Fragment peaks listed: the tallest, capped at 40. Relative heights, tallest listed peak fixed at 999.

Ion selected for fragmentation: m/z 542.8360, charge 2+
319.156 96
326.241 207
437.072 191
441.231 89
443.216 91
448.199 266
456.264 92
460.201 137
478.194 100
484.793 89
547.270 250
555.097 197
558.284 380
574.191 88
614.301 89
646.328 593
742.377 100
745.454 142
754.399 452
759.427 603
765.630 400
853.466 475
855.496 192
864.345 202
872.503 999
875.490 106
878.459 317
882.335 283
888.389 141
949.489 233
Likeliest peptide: VILLVVEN(+0.98)GK
How sure: 95%
Mods: deamidation on N8; Calculated mass: 1083.6540 Da; Backbone bonds with an ion: 6 of 9; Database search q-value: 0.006; Measured neutral mass: 1083.657 Da
Fragment assignments: y8 = 872.50, y7 = 759.43, y6 = 646.33, y4 = 448.20, y5 = 547.27, b3 = 326.24, y8-NH3 = 855.50, y7-NH3 = 742.38, y3 = 319.16, y9-NH3++ = 484.79

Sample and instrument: The origin of the sample is Pythium sp. PV So7. Experimental condition: strain: Pi-S; material: cell-free culture filtrate; medium: Sabouraud dextrose broth; time: 7 days; treatment: 37 °C (body temperature). Protease: trypsin. Instrument: Bruker Daltonics micrOTOF series.